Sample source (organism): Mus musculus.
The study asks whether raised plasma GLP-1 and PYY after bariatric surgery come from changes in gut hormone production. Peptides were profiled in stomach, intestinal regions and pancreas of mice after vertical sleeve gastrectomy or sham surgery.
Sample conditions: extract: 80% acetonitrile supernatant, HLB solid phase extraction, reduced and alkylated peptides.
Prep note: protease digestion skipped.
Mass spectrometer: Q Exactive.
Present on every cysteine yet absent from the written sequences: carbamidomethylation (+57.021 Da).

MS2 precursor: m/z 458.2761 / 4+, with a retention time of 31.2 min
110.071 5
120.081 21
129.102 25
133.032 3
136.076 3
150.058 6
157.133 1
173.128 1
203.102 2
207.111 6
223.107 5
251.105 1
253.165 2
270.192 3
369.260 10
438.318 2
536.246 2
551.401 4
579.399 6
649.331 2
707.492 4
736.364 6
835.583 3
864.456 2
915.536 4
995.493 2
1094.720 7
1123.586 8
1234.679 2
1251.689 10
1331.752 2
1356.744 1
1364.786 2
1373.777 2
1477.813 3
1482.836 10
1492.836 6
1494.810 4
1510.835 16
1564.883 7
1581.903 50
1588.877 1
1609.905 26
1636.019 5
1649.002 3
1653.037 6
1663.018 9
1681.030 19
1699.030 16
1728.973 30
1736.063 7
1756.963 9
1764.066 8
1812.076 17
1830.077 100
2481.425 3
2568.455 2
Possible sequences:
1. IRVPLKKMKSIRETM, 99%
Molecular formula: C80H148N24O20S2
Calculated mass: 1829.0743 Da
Precursor error: +0.5 ppm
Share of listed intensity explained: 42%
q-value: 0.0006
Protein: Gastricsin (Pgc, Q9D7R7)
Residues: 19-33
Species: Mus musculus
Order taken from the database: I1-R2, R12-E13
Peaks accounted for:
150.058	y1
251.105	y2
536.246	y4
649.331	y5
736.364	y6
864.456	y7
995.493	y8
1123.586	y9
1251.689	y10
1364.786	y11
270.192	b2
369.260	b3
579.399	b5
707.492	b6
835.583	b7
1094.720	b9
1681.030	b14
253.165	b2-NH3
1663.018	b14-H2O
551.401	a5
1653.037	a14
915.536	prec^2+
1830.077	prec